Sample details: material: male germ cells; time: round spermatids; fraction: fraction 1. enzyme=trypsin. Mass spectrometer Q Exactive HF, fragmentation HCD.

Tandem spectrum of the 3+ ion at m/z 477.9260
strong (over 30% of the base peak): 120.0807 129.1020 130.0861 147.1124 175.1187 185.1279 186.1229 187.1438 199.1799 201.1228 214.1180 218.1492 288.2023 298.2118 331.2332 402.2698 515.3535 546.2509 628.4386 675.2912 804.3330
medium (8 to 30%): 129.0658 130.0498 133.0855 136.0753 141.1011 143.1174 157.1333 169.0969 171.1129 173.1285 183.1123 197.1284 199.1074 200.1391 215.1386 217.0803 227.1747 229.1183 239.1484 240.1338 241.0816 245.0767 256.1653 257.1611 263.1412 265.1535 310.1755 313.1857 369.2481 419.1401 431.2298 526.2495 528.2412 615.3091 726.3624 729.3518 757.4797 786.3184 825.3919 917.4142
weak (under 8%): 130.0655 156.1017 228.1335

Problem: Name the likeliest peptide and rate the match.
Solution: {"KQSSDEELIALAK": "99%"}

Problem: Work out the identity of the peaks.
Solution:
y4	402.27
y1-H2O	129.10
y2	218.15
y2-NH3	201.12
y5	515.35
y1	147.11
int LI-CO	199.18
b7	804.33
int IA	185.13
b5	546.25
y3	331.23
int LIA	298.21
y6	628.44
b6	675.29
y1-NH3	130.09
b2-H2O^2+	120.08
int LI	227.17
int IA-CO	157.13
b8	917.41
y2-H2O	200.14
b2-NH3	240.13
int ALA	256.17
b2-H2O	239.15
b2	257.16
int DE-CO	217.08
b7-H2O	786.32
b5-H2O	528.24
y7	757.48
int IALA	369.25
int SSDE	419.14
int DE	245.08

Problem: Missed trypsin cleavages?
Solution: Missed cleavages: 1; C-terminal to K1.

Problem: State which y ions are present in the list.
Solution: y1, y2, y3, y4, y5, y6 and y7.

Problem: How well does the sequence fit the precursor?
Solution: From the calculated m/z, 477.9278, an error of -3.8 ppm follows.

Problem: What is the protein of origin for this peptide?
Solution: Transcription elongation factor A protein 2 (Tcea2, Q9QVN7), residues 57 to 69.